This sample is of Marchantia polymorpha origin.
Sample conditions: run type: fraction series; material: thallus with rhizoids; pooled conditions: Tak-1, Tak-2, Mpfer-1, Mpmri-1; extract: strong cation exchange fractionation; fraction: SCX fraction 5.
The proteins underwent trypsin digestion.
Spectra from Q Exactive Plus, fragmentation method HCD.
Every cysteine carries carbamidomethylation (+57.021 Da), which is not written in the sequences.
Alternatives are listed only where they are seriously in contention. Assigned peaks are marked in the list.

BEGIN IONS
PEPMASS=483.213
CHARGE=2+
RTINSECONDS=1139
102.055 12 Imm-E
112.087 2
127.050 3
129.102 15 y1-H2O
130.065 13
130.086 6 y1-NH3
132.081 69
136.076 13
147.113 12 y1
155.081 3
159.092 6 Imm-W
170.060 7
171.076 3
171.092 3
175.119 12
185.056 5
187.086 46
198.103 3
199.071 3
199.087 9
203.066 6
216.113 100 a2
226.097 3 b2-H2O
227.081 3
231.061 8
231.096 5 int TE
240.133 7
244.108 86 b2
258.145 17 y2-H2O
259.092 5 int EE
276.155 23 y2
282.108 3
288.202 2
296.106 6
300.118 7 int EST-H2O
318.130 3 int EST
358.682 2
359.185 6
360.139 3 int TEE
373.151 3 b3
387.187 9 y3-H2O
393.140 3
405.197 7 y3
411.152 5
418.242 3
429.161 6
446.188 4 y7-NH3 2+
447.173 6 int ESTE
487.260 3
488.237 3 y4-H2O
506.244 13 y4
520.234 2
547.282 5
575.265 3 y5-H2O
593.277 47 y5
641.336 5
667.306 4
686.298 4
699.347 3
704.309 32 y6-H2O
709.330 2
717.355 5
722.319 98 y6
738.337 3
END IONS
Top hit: GWESTEEK (confidence 0.99)
Modifications: none
Formula: C41H60N10O17
Calculated mass: 964.4138 Da
Explained intensity: 65%